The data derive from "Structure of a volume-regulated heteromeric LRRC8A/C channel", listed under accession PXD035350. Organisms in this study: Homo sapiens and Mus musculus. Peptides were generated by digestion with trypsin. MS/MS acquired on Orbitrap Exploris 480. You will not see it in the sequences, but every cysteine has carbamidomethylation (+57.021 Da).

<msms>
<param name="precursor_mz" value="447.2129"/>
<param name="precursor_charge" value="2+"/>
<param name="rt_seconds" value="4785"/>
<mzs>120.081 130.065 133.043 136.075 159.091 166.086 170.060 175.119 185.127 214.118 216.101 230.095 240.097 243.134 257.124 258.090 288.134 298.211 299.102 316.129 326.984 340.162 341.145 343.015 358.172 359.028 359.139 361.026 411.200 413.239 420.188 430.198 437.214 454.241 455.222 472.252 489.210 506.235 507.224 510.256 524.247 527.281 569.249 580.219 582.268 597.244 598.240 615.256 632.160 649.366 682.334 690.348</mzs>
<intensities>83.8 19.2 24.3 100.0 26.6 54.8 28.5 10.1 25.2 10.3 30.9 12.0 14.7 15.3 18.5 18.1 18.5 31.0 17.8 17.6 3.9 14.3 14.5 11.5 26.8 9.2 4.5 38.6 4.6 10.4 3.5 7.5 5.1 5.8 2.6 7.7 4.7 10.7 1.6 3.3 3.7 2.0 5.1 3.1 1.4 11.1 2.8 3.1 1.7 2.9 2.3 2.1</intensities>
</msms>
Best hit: QQTPCLF (95%)
Modified residues: only the fixed ones | Theoretical neutral mass: 892.4113 Da | Mass error: -0.0 ppm | Intensity explained: 34% | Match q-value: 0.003 | Protein match: Protein arginine N-methyltransferase 3 (PRMT3, O60678) | Location: 46-52 | Species: Homo sapiens | Termini: one end was not made by the enzyme | Order not shown by the fragments: none
Peak labels: 120.081 = F immonium; 133.043 = C(cam) immonium; 166.086 = y1; 240.097 = b2-NH3; 257.124 = b2; 340.162 = b3-H2O; 341.145 = b3-NH3; 358.172 = b3; 359.139 = internal TPC; 437.214 = b4-H2O; 455.222 = b4; 597.244 = b5-H2O; 615.256 = b5